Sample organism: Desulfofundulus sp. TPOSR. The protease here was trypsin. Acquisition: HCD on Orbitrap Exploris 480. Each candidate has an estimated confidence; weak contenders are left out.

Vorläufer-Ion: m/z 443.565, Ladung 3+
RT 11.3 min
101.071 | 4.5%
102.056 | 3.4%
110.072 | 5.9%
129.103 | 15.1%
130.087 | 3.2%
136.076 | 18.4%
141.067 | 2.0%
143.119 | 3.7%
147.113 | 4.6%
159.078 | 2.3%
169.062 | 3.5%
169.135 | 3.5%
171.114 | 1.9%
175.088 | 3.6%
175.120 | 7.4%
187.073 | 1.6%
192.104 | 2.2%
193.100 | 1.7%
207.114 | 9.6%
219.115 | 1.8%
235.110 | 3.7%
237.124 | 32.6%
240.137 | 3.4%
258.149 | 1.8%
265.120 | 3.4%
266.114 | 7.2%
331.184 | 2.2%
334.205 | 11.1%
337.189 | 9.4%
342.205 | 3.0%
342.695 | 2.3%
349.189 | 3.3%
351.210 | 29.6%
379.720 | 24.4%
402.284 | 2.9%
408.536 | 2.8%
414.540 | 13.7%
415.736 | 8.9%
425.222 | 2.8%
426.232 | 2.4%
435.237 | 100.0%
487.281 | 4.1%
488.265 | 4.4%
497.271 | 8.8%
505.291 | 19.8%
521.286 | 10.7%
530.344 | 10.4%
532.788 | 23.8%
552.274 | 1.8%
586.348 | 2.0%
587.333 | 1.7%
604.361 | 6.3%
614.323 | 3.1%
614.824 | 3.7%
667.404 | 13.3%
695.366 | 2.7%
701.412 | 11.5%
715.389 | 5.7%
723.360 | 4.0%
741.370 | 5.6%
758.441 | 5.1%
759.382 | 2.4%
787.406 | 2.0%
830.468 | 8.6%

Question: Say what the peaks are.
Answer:
  175.12 y1
  402.28 y3
  530.34 y4
  667.40 y5
  334.21 y5^2
  830.47 y6
  415.74 y6^2
  497.27 y7^2
  532.79 y8^2
  614.32 y9^2
  265.12 b2
  237.12 a2
  101.07 immonium Q
  110.07 immonium H
  136.08 immonium Y
  614.82 y9^2 M+1

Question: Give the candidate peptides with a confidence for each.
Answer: TYAYYHQVKR
Confidence: 99%

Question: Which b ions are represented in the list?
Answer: b2.

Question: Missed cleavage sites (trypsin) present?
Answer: 1, located after K9.

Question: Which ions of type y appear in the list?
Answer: y1, y3, y4, y5, y6, y7, y8 and y9.